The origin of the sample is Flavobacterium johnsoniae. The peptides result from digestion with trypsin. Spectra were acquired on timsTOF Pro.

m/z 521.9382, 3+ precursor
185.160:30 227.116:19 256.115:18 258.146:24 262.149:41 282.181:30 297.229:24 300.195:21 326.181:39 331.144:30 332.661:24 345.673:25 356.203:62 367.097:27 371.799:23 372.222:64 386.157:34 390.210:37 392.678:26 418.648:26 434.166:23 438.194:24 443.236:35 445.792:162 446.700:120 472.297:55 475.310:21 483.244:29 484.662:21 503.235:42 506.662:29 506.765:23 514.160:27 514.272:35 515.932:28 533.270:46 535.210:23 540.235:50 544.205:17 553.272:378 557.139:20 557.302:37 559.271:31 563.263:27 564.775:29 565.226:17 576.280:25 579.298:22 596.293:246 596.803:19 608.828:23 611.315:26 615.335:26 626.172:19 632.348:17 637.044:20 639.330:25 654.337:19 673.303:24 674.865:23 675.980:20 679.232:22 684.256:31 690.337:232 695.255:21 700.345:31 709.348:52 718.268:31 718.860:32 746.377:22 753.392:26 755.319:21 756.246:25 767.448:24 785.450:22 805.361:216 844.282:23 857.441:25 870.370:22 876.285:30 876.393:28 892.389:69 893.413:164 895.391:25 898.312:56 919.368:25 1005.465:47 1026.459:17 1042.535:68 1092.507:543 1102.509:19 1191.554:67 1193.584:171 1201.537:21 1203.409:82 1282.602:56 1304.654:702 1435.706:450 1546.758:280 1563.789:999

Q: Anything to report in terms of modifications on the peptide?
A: No, none to report.

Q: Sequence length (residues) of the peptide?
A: Number of residues: 13.

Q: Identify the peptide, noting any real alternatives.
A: KMIVSLSDHYQSR (prob. 99%)

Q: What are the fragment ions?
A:
precursor+	1563.789
y11+	1304.654
y9+	1092.507
y12+	1435.706
y4+	553.272
y10++	596.293
y5+	690.337
y6+	805.361
y7++	446.700
y7+	892.389
y10+	1191.554
b3-NH3+	356.203
b4+	472.297
y12-H2O++	709.348
y8+	1005.465
y8++	503.235
y2+	262.149
y3+	390.210
precursor-H2O+++	515.932
b8-NH3+	857.441
y5++	345.673
y5-NH3+	673.303
y7-NH3++	438.194
b10-NH3++	579.298